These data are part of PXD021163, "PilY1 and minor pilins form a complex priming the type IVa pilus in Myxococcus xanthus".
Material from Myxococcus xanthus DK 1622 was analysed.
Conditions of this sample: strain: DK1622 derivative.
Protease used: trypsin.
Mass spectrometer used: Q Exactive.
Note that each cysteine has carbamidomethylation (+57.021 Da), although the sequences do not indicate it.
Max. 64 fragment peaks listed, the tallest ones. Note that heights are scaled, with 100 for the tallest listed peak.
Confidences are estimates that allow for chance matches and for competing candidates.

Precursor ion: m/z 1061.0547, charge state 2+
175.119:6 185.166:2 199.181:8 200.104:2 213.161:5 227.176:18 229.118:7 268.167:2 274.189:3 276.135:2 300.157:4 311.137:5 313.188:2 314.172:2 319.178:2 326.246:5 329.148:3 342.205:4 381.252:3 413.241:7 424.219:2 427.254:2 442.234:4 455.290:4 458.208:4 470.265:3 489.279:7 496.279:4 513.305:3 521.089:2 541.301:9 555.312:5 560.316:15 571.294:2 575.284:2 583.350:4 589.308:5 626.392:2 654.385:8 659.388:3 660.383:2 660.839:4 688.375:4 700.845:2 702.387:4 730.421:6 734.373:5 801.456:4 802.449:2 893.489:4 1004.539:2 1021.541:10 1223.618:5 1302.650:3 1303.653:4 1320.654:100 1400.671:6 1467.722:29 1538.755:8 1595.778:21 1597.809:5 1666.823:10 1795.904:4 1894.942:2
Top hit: ILVEAGAFPSDQYAVASQVR 99%
PTMs: none | Theoretical neutral mass: 2120.0902 Da | Bond coverage: 16 of 19 | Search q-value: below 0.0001 | Protein: Kynureninase (kynU, Q1DDU5) | Position in protein: 131-150 | Species: Myxococcus xanthus | Residues whose order the peaks leave open: S10-D11, S17-Q18
Identified fragments:
175.119 6 y1
185.166 2 LV-CO internal
199.181 8 a2
200.104 2 AGA internal
213.161 5 LV internal
227.176 18 b2
229.118 7 VE internal
268.167 2 n/a
274.189 3 y2
276.135 2 GAF internal
300.157 4 VEA internal
311.137 5 n/a
313.188 2 n/a
314.172 2 n/a
319.178 2 n/a
326.246 5 b3
329.148 3 EAGA internal
342.205 4 LVE internal
381.252 3 n/a
413.241 7 LVEA internal
424.219 2 n/a
427.254 2 n/a
442.234 4 n/a
455.290 4 b4
458.208 4 n/a
470.265 3 n/a
489.279 7 y4
496.279 4 n/a
513.305 3 n/a
521.089 2 n/a
541.301 9 n/a
555.312 5 n/a
560.316 15 y5
571.294 2 n/a
575.284 2 n/a
583.350 4 b6
589.308 5 n/a
626.392 2 a7
654.385 8 b7
659.388 3 y6
660.383 2 n/a
660.839 4 y12 2+
688.375 4 n/a
700.845 2 n/a
702.387 4 n/a
730.421 6 y7
734.373 5 y13 2+
801.456 4 b8
802.449 2 n/a
893.489 4 y8
1004.539 2 n/a
1021.541 10 y9
1223.618 5 y11
1302.650 3 y12-H2O
1303.653 4 y12-NH3
1320.654 100 y12
1400.671 6 n/a
1467.722 29 y13
1538.755 8 y14
1595.778 21 y15
1597.809 5 n/a
1666.823 10 y16
1795.904 4 n/a
1894.942 2 y18